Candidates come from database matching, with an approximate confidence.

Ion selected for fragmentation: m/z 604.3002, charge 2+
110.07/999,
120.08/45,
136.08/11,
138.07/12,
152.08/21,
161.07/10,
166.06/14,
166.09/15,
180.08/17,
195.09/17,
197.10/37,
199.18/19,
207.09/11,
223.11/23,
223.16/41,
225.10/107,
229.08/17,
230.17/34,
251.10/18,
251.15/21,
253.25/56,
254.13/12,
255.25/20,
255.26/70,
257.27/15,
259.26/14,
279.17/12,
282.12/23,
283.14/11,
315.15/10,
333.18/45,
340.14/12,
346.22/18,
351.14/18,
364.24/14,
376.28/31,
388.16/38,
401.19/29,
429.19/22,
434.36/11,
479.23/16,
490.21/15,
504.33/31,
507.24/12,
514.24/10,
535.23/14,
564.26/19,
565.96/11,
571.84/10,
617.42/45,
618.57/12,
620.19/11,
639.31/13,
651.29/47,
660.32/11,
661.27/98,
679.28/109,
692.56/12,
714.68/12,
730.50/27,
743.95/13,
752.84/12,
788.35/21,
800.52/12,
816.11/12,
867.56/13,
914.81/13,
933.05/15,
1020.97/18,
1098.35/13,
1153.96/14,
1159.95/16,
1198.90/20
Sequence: HSYFSGHLLF (prob. 0.98)
Bonds covered: 6 of 9
Labelled peaks: imm. H 110.07 | imm. F 120.08 | imm. Y 136.08 | y1 166.09 | internal GH 195.09 | a2 197.10 | b2-H2O 207.09 | internal SY-CO 223.11 | internal HL-CO 223.16 | b2 225.10 | internal SY 251.10 | internal HL 251.15 | y2 279.17 | internal SGH 282.12 | internal HLL 364.24 | b3 388.16 | internal FSGH 429.19 | a4 507.24 | b4 535.23 | a6 651.29 | b6-H2O 661.27 | b6 679.28

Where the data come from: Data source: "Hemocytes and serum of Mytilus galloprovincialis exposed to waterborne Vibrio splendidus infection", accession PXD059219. The sample was sourced from Mytilus galloprovincialis. Mediterranean mussels were challenged with waterborne Vibrio splendidus for 24 hours and hemolymph proteomes were compared with unchallenged controls. Hemocytes and serum were analysed separately, each as a TMT 10-plex of 5 control and 5 infected pools, fractionated into 8 high-pH fractions. Peptides were produced with trypsin as the protease. The instrument in this experiment was LTQ Orbitrap Elite.